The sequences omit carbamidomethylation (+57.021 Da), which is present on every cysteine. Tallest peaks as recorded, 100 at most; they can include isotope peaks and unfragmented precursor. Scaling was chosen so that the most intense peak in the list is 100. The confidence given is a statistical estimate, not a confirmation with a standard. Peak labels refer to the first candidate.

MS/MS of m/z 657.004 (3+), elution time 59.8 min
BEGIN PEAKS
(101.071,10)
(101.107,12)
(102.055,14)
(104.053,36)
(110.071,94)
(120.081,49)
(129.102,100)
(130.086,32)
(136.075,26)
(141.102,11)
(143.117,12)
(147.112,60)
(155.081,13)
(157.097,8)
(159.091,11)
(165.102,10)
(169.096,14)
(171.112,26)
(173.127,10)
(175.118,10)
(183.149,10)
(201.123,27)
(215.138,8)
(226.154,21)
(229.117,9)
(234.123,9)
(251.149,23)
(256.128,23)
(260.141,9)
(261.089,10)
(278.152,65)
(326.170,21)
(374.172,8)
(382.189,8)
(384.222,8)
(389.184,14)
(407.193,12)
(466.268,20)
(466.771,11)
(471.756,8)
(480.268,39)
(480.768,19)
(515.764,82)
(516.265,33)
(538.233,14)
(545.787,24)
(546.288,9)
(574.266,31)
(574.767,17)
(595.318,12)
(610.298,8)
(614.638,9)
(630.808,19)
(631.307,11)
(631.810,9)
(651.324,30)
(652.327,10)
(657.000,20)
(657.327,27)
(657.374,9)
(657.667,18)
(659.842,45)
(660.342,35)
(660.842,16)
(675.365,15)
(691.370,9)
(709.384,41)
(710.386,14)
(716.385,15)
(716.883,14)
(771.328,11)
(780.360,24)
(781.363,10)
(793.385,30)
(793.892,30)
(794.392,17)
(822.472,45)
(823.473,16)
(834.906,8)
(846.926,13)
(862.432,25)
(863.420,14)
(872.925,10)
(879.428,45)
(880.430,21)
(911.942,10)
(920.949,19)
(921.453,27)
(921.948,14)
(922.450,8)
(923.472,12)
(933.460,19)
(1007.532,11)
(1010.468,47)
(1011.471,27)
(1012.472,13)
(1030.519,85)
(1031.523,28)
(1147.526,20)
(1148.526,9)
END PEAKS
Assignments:
  147.112 y1 +K
  278.152 y2 +M
  407.193 y3 +E
  538.233 y4 +M
  651.324 y5 +I
  780.360 y6 +E
  879.428 y7 +V
  1010.468 y8 +M
  1147.526 y9 +H
  574.266 y9++
  630.808 y10++ +L
  793.385 y13++ +PID
  920.949 y16++ +PGT
  226.154 b2 +KP
  384.222 b4 +GT
  709.384 b7 +PID
  822.472 b8 +L
  480.268 b9++ +H
  545.787 b10++ +M
  595.318 b11++ +V
  659.842 b12++ +E
  716.385 b13++ +I
  911.942 b16++ +MEM
  129.102 y1-H2O
  130.086 y1-NH3
  260.141 y2-H2O
  389.184 y3-H2O
  834.906 y14-H2O++
  863.420 y15-H2O++
  691.370 b7-H2O
  471.756 b9-NH3++
  101.107 a1
  657.000 precursor+++
  155.081 internal-PG
  201.123 internal-ID-CO
  229.117 internal-ID
  251.149 internal-LH
  256.128 internal-PGT
  261.089 internal-ME
  326.170 internal-PID
  374.172 internal-EIM
  382.189 internal-LHM
  102.055 imm E
  104.053 imm M
  110.071 imm H
  480.768 b9++ 13C
  546.288 b10++ 13C
  574.767 y9++ 13C
  631.307 y10++ 13C
  631.810 y10++ 13C2
  652.327 y5 13C
  660.342 b12++ 13C
  660.842 b12++ 13C2
  710.386 b7 13C
  716.883 b13++ 13C
  781.363 y6 13C
  793.892 y13++ 13C
  794.392 y13++ 13C2
  823.473 b8 13C
  880.430 y7 13C
  921.453 y16++ 13C
  921.948 y16++ 13C2
  922.450 y16++ 13C3
  1011.471 y8 13C
  1012.472 y8 13C2
  1148.526 y9 13C
Best candidate: KPGTPIDLHMVEIMEMK
Chance of being right: 99%
Close rivals: none close
Modifications: none
Monoisotopic mass: 1967.9883 Da
Bonds covered: 13 of 16
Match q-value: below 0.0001
From protein: T-complex protein 1 subunit zeta-like (LOC116290380, A0A6P8HKX7)
Observed mass: 1967.990 Da

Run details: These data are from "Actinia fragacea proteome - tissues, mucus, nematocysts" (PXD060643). The analysed material came from Actinia fragacea. Experimental condition: material: nematocysts; extract: SDT buffer protein extract, trypsin digest. Protein digestion was performed with trypsin. MS/MS acquired on Q Exactive HF.